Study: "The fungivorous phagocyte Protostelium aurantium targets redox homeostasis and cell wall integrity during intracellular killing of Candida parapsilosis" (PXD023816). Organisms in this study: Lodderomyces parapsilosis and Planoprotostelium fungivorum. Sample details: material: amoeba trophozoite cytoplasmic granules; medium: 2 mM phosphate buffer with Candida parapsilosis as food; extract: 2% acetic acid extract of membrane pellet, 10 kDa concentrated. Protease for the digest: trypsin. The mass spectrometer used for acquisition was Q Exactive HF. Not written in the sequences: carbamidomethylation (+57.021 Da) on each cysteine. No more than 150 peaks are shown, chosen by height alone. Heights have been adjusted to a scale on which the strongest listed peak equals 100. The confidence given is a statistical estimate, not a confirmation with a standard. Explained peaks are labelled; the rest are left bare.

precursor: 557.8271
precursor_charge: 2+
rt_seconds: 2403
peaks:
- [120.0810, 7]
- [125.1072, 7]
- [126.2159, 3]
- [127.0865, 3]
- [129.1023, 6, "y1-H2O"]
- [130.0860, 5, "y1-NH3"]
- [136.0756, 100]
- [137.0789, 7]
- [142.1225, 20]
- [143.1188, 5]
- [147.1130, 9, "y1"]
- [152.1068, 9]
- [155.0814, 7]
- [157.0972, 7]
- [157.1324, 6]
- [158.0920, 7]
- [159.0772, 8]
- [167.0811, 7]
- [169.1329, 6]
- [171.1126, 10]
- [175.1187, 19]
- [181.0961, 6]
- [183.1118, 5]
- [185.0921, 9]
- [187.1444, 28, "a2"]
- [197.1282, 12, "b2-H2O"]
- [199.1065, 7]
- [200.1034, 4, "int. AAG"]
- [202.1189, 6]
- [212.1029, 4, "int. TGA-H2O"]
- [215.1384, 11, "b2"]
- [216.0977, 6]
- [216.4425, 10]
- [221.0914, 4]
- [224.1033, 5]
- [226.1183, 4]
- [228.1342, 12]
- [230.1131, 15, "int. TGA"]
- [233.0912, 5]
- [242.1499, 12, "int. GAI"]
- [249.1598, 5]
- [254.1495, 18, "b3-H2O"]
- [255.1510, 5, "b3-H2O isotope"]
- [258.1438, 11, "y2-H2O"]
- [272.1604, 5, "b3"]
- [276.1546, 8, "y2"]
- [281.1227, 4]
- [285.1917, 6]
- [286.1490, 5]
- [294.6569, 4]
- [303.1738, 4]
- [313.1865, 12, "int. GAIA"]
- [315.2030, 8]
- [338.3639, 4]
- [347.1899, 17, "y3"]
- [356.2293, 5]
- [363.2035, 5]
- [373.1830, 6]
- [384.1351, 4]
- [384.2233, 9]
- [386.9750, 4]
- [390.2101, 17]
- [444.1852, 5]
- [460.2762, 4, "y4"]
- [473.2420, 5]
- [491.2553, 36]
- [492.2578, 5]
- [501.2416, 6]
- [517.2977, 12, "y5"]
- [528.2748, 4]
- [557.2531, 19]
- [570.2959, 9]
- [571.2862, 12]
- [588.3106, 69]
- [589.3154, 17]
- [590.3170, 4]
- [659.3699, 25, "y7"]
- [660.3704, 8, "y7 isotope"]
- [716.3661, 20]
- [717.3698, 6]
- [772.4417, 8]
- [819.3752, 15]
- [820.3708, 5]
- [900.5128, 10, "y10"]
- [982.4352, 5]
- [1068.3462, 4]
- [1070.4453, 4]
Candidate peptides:
* LTGAIAAGLAEK, 99%
Calculated mass: 1113.6394 Da | Error: +0.2 ppm | Explained intensity: 27% | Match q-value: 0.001 | Stretches of unproven order: L1-T2, A4-I5